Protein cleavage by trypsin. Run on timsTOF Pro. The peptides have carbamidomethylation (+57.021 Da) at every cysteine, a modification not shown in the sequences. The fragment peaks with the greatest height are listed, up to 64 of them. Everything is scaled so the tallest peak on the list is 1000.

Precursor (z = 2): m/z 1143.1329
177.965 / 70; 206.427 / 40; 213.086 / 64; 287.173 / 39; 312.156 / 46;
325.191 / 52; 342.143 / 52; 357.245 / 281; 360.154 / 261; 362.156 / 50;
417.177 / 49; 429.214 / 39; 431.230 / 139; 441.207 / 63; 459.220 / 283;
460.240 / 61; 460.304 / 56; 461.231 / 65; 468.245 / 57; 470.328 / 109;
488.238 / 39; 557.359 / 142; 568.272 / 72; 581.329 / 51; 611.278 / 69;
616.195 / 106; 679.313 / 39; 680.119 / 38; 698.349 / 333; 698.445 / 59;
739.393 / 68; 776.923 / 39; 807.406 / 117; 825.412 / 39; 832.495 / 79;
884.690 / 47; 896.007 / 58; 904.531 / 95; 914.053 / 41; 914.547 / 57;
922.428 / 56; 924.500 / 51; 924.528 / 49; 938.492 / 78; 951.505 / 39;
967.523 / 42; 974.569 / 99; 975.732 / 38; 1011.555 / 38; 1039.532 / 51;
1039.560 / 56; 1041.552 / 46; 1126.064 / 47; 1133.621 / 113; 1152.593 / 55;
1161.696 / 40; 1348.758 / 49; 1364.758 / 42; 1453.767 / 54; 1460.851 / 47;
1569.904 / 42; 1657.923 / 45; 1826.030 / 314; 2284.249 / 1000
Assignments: 213.086 -> b2+; 342.143 -> b3-H2O+; 357.245 -> y3+; 360.154 -> b3+; 431.230 -> a4+; 441.207 -> b4-H2O+; 459.220 -> b4+; 470.328 -> y4+; 557.359 -> y5+; 698.349 -> b7+; 832.495 -> y7+; 914.053 -> y18++; 914.547 -> y18++ iso1; 974.569 -> y9+; 1364.758 -> b14-H2O+
Possible peptides: {"DPFVPAAKLTSALAAQFSIPIK": "fairly confident"}
Modifications: none
Theoretical neutral mass: 2284.2831 Da
Observed mass: 2284.251 Da
Order not shown by the fragments: D1-P2, P5-A7, K8-L13, Q16-F17, P20-K22